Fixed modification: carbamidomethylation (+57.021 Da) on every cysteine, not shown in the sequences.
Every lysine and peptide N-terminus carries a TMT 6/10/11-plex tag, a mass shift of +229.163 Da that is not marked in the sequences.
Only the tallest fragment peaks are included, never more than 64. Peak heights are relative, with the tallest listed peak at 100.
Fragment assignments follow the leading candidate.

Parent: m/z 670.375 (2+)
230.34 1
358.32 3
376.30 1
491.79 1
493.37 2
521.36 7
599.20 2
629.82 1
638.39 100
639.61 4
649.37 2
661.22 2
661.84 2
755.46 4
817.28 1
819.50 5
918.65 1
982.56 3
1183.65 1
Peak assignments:
mz,ion
376.30,y1
819.50,y5
982.56,y6
521.36,b2
493.37,a2
Candidates: {"QYPQAM[Oxidation]K": "90%"}
Modifications: oxidation on M6; Molecular formula: C54[13C]8H100N12[15N]2O16S; Share of listed intensity explained: 13%; Bond coverage: 3 of 6; Organism: Paratrimastix pyriformis

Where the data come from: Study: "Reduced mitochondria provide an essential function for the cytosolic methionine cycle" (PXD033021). Source organism: Paratrimastix pyriformis. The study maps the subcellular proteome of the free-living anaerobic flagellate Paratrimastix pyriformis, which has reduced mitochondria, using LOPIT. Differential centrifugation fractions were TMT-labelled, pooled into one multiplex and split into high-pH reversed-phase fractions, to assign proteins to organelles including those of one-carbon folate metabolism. The sample: material: cells; tmt channels: differential centrifugation subcellular fractions (LOPIT). Peptides were produced with trypsin as the protease. Note that the data were acquired on Orbitrap Fusion with CID fragmentation. The fragment scans are low resolution (about ±0.5 m/z).